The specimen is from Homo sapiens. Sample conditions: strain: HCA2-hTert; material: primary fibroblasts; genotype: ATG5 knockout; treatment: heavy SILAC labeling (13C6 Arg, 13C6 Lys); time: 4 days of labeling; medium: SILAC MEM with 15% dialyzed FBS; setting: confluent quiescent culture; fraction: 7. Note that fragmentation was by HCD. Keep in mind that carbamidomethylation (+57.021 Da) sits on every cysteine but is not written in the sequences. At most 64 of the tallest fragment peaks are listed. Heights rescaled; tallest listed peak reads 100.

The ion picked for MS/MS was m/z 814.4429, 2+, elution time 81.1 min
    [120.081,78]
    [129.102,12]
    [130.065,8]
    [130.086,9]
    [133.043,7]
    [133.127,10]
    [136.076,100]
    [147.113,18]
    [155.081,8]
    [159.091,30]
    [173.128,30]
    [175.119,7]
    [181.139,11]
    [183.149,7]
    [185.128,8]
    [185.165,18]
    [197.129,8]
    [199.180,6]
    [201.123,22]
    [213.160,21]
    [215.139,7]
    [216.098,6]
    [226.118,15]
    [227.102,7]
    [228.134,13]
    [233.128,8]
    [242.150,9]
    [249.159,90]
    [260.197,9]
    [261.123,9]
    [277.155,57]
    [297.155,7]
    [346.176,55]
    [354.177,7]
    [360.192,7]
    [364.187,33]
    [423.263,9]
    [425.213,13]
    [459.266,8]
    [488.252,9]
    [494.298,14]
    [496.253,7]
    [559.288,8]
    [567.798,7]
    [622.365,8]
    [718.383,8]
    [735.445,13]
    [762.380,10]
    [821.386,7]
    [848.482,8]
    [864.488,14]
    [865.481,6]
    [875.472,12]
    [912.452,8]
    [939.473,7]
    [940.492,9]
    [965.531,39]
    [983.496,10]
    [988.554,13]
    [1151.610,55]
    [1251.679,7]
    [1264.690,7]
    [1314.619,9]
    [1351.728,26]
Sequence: YLSIWTELQAYIK, probability 0.99
Elemental formula: C79H118N16O21
Theoretical neutral mass: 1626.8657 Da
Mass error: +3.4 ppm
Share of listed intensity explained: 61%
Bond coverage: 10 of 12
Protein's organism: Homo sapiens
Matched peaks:
129.102 y1-H2O
130.086 y1-NH3
136.076 Imm-Y
147.113 y1
159.091 Imm-W
173.128 int. LS-CO
201.123 int. LS
242.150 int. LQ
249.159 a2
260.197 y2
277.155 b2
346.176 b3-H2O
364.187 b3
423.263 y3
459.266 b4-H2O
488.252 int. SIWT
494.298 y4
567.798 y9-NH3(2+)
735.445 y6
864.488 y7
965.531 y8
1151.610 y9
1264.690 y10
1351.728 y11